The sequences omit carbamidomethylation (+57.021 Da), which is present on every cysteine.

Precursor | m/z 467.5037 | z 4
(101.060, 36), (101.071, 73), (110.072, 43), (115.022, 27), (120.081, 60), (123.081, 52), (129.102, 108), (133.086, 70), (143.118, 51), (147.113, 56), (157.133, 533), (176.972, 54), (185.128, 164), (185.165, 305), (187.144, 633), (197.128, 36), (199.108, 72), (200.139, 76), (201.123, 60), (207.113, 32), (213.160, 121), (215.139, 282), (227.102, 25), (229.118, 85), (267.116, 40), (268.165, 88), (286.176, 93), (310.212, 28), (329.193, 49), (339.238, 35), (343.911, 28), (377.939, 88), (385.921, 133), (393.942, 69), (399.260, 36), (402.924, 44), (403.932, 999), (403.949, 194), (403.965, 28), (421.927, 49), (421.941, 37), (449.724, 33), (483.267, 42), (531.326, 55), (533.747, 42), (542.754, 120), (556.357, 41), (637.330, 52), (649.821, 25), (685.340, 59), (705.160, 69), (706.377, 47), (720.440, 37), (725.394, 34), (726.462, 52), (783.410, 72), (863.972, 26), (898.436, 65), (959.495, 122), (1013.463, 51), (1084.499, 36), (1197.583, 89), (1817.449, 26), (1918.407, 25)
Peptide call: AITLVATLADDHDDRLK
Reliability: 99%
Also possible: none
Formula: C80H135N23O28 | Calculated mass: 1865.9847 Da | Precursor error: +0.5 ppm | Explained intensity: 29% | Bond coverage: 12 of 16 | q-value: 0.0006 | Protein's organism: Synechocystis sp. | Neutral mass: 1865.986 Da
Assigned peaks: a2+ (157.133), b2+ (185.128), y9++ (542.754), y1-H2O+ (129.102), b3+ (286.176), y10+ (1197.583), b3-H2O+ (268.165), y3-NH3++ (200.139), y6+ (783.410), y7+ (898.436), y12++ (685.340), y1+ (147.113), y4+ (531.326), y8+ (1013.463), imm H (110.072), y9-H2O++ (533.747), y9+ (1084.499), b4+ (399.260), y7++ (449.724), y11++ (649.821)

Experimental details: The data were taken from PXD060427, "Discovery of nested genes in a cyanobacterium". Sample source (organism): Synechocystis sp. PCC 6803. The sample: strain: PCC 6803; material: cells; genotype: wild type with plasmid pVZ322S expressing Slr1079-3xFLAG; treatment: bait: Slr1079-3xFLAG; time: 24 h after rhamnose induction; medium: CD medium (high-density cultivation); extract: anti-FLAG co-immunoprecipitation eluate. Digest: trypsin. Instrument used: Q Exactive HF. Processing: isotope clusters collapsed and converted to charge 1; other peaks left as measured.